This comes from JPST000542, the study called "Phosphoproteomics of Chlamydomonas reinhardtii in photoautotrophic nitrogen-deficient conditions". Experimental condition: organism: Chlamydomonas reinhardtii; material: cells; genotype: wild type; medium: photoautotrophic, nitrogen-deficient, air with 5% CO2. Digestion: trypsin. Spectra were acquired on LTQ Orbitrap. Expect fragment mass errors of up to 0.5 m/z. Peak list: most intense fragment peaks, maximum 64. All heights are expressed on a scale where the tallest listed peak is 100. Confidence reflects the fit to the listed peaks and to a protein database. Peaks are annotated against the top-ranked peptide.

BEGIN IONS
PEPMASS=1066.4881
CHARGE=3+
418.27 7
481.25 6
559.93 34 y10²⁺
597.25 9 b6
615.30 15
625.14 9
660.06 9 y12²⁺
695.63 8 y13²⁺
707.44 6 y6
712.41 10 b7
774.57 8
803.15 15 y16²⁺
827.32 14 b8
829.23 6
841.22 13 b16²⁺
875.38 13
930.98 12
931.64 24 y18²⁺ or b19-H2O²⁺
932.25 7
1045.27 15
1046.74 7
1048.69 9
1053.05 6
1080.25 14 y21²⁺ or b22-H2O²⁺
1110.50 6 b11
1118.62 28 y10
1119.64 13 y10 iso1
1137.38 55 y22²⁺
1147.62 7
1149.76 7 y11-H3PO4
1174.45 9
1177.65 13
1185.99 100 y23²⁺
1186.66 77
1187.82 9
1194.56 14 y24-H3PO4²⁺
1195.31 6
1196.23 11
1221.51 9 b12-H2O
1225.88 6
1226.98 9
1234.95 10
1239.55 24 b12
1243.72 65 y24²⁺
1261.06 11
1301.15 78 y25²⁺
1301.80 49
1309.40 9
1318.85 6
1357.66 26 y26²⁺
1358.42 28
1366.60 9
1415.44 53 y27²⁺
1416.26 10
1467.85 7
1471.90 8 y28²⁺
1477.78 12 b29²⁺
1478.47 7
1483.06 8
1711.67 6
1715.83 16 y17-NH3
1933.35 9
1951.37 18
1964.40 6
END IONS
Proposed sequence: AALLDLDDPDAEPEQSGAAAEPAQDS(ph)PAKPK
Certainty: very high
Other candidates: none in contention
Modifications: phosphorylation on S26
Elemental formula: C132H210N35O55P
Error: -0.8 ppm
Intensity explained: 59%
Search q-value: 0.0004
Precursor neutral mass: 3196.442 Da